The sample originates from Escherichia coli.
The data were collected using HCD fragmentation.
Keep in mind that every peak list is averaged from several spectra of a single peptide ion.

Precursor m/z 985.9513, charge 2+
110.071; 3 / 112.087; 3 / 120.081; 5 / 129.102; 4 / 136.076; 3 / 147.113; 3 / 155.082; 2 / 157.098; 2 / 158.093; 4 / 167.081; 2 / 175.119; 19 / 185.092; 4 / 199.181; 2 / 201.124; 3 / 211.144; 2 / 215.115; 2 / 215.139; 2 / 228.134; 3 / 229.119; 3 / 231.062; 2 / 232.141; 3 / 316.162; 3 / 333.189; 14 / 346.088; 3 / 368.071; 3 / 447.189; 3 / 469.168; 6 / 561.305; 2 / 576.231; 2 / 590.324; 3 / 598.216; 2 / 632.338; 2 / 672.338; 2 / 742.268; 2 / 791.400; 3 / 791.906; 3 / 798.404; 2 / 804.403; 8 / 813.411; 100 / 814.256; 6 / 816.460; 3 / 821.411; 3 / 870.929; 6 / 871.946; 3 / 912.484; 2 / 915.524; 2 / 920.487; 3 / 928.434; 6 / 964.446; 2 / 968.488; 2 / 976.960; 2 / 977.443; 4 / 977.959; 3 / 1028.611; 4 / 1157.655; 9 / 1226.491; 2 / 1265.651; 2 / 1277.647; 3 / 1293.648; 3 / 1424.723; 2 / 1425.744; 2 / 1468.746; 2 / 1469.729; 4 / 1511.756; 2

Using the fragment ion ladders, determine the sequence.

Precursor m/z 985.9513, charge 2+, neutral mass 1969.888 Da.

y ladder as read from the C-terminus, with water plus a proton (19.018) as the base:
y1 175.119: +156.101 = R
y2 232.141: +57.022 = G
y3 333.189: +101.048 = T
y5 561.305: +228.116 = a gap consistent with D + L/I, or E + V
y6 632.338: +71.033 = A
y8 816.460: +184.122 = a gap consistent with A + L/I
y9 915.524: +99.064 = V
y10 1028.611: +113.087 = L/I
y11 1157.655: +129.044 = E
Whole peptide (MH+) minus the last y ion: 813.24 = unidentified residues

The b series is read from the N-terminus and starts from a proton (1.007):
b2 231.062: +230.055 = maybe D + D
b3 346.088: +115.026 = D
b 814.256: +468.168 = unidentified residues
b 1226.491: +412.235 = unidentified residues

Between the cleavages of b 1226.491 and y 816.460, by the precursor mass: 71.05 = A
Between the cleavages of b 1226.491 and y 632.338, by the precursor mass: 113.07 = L/I

Reading, N- to C-terminus: [230.055]D[468.168]ELVALA[228.116]TGR (unresolved stretches are given as masses). I and L are not distinguished.

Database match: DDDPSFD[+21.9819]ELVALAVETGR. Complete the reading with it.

230.055 Da is DD, whose residues add up to 230.054.
468.168 Da is PSFD[+21.9819], whose residues add up to 468.162.
228.116 Da is VE, whose residues add up to 228.111.
Total: 1969.888 Da calculated, 1969.888 Da from the precursor.

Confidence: firm, 99%
Ion assignments: y15++ at 813.411, y1 at 175.119, y3 at 333.189, y11 at 1157.655, y15-H2O++ at 804.403, y16++ at 870.929, b7 at 814.256, y17++ at 928.434, internal PSFD[+21.9819] at 469.168, imm F at 120.081, y10 at 1028.611, parent-NH3++ at 977.443, y1-NH3 at 158.093, internal PS at 185.092, imm R-NH3 at 112.087, internal DPSF at 447.189, y2 at 232.141, internal VE-CO at 201.124, y8 at 816.460, internal VE at 229.119, y12-NH3 at 1277.647, parent-NH3++ isotope at 977.959, b3 at 346.088, y3-NH3 at 316.162, y13-NH3 at 1424.723, y6 at 632.338, parent-H2O++ at 976.960, y2-NH3 at 215.115, y9 at 915.524, b2 at 231.062, internal PS-CO at 157.098, y14-NH3 at 1511.756, b11 at 1226.491, y13-NH3 isotope at 1425.744, internal PS-H2O at 167.081, y5 at 561.305, internal PSFD[+21.9819]E at 598.216